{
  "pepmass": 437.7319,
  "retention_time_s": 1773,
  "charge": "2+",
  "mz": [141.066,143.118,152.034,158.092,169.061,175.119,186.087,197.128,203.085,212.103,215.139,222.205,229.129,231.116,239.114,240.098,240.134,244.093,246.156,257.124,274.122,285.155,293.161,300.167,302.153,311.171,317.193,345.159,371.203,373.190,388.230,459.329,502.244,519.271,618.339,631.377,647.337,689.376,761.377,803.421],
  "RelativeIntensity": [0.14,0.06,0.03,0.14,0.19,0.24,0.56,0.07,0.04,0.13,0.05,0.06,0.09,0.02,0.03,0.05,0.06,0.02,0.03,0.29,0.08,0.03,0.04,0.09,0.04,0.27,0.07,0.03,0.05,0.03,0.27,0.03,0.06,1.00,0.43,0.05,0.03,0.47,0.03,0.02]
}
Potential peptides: {"ANAVMAAAR": 0.99}
Modifications: none
Elemental formula: C35H63N13O11S
Monoisotopic mass: 873.4491 Da
Precursor error: +0.2 ppm
Intensity explained: 80%
Bonds covered: 8 of 8
Species: Cajanus cajan
Precursor neutral mass: 873.449 Da
Fragment ions:
* 158.09 = a2
* 169.06 = b2-NH3
* 175.12 = y1
* 186.09 = b2
* 203.09 = MA internal
* 229.13 = a3
* 231.12 = VM internal
* 239.11 = b3-H2O
* 240.10 = b3-NH3
* 246.16 = y2
* 257.12 = b3
* 274.12 = MAA internal
* 285.16 = NAV internal
* 300.17 = y3-NH3
* 302.15 = AVM internal
* 317.19 = y3
* 345.16 = MAAA internal
* 371.20 = y4-NH3
* 373.19 = AVMA internal
* 388.23 = y4
* 502.24 = y5-NH3
* 519.27 = y5
* 618.34 = y6
* 689.38 = y7
* 803.42 = y8

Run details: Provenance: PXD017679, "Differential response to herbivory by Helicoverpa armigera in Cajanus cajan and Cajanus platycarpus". Source species: Cajanus cajan. Sample conditions: material: leaf. The peptides result from digestion with trypsin. Acquired on Q Exactive HF.